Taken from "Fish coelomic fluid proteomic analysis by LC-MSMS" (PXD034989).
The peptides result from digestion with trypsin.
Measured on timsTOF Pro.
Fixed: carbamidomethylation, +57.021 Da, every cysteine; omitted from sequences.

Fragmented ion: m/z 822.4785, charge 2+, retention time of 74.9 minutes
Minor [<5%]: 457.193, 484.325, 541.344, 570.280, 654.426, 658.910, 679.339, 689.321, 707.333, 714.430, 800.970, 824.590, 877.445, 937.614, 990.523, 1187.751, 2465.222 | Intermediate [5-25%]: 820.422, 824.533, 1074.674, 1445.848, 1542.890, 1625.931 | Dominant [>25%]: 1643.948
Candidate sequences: {"TPEELHLGILGPVIR": "high"}
Modifications: none; Precursor error: +1.1 ppm; Bond coverage: 11 of 14; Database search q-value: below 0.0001; Neutral mass: 1642.942 Da; Residues whose order the peaks leave open: P12-R15
Peaks accounted for: 484.325: y4 | 541.344: y5 +G | 654.426: y6 +L | 824.533: y8 +GI | 937.614: y9 +L | 1074.674: y10 +H | 1187.751: y11 +L | 658.910: y12(2+) +E | 1445.848: y13 +E | 1542.890: y14 +P | 457.193: b4 | 570.280: b5 +L | 707.333: b6 +H | 820.422: b7 +L | 877.445: b8 +G | 990.523: b9 +I | 714.430: y13-H2O(2+) | 689.321: b6-H2O | 679.339: a6 | 1643.948: precursor